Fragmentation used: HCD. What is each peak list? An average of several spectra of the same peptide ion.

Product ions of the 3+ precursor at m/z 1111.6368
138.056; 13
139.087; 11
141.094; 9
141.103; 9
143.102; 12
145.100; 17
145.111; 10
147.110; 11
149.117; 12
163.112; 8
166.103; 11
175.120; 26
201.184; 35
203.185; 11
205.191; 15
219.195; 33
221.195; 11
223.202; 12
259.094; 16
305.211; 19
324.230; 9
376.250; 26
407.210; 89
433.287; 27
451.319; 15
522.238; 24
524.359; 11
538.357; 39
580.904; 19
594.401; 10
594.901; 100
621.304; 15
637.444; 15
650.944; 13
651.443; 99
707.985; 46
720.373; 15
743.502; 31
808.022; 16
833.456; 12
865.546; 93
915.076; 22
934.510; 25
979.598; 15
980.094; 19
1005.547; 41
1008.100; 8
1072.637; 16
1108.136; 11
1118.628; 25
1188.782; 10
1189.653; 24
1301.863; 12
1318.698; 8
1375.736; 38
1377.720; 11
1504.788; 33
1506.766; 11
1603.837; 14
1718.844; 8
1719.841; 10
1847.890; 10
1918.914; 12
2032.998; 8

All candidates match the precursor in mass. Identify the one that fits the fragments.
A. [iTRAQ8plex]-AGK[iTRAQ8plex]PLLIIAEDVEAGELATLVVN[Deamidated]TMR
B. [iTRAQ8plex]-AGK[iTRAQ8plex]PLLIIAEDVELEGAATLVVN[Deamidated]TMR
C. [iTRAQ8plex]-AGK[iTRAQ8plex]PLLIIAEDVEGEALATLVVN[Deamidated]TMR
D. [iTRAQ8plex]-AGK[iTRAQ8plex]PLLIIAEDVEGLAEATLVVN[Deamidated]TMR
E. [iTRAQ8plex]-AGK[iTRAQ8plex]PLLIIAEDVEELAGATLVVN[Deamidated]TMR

C. The number of matched b and y ions is 29 for A, 27 for B, 33 for C, 29 for D and 27 for E.

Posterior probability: 99%
Fragment ions: 175.120 y_1, 305.211 tag ion, 324.230 internal-PLL, 376.250 b_1, 407.210 y_3, 433.287 b_2, 522.238 y_4, 538.357 b_5(2+), 594.901 b_6(2+), 621.304 y_5, 651.443 b_7(2+), 707.985 b_8(2+), 720.373 y_6, 743.502 b_9(2+), 808.022 b_10(2+), 833.456 y_7, 865.546 b_3, 915.076 b_12(2+), 934.510 y_8, 979.598 b_13(2+), 980.094 b_13(2+) 13C, 1005.547 y_9, 1008.100 b_14(2+), 1072.637 b_15(2+), 1108.136 b_16(2+), 1118.628 y_10, 1188.782 b_6, 1189.653 y_11, 1301.863 b_7, 1318.698 y_12, 1375.736 y_13, 1504.788 y_14, 1603.837 y_15, 1718.844 y_16, 1719.841 y_16 13C, 1847.890 y_17, 1918.914 y_18